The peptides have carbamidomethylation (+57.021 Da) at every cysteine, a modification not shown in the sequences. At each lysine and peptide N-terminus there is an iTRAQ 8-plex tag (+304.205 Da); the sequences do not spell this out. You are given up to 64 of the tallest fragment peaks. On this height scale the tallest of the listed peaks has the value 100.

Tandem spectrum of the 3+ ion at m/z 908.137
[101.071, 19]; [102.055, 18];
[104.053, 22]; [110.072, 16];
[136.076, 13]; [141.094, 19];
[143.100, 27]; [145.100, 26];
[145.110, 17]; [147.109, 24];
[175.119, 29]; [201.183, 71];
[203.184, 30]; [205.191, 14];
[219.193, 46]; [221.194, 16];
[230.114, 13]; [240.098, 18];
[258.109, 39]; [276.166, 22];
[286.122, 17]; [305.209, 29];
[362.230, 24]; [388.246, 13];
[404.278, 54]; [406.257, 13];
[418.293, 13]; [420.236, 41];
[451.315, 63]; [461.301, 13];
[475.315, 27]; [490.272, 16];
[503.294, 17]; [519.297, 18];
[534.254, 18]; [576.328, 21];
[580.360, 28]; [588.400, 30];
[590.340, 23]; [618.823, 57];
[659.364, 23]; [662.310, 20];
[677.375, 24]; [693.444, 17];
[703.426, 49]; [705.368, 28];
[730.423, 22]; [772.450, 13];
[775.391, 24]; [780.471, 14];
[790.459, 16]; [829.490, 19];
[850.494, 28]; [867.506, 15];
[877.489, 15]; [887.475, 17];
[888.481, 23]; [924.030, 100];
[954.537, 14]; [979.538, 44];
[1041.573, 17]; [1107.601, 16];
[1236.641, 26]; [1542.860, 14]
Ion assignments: 451.315 [y1 +K] | 580.360 [y2 +E] | 693.444 [y3 +L] | 780.471 [y4 +S] | 867.506 [y5 +S] | 954.537 [y6 +S] | 1041.573 [y7 +S] | 404.278 [b1 +V] | 475.315 [b2 +A] | 588.400 [b3 +L] | 703.426 [b4 +D] | 850.494 [b5 +F] | 979.538 [b6 +E] | 1107.601 [b7 +Q] | 1236.641 [b8 +E] | 230.114 [int AAS] | 101.071 [imm. Q] | 102.055 [imm. E] | 104.053 [imm. M] | 305.209 [tag ion]
Leading candidate: VALDFEQEMATAASSSSLEK, probability 99%
Formula: C103[13C]14H192N28[15N]2O41S; Calculated mass: 2721.3992 Da; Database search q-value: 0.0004

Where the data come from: The sample was obtained from Homo sapiens. Sample details: material: uterosacral ligament connective tissue. Proteolysis: trypsin. Data were collected on Q Exactive.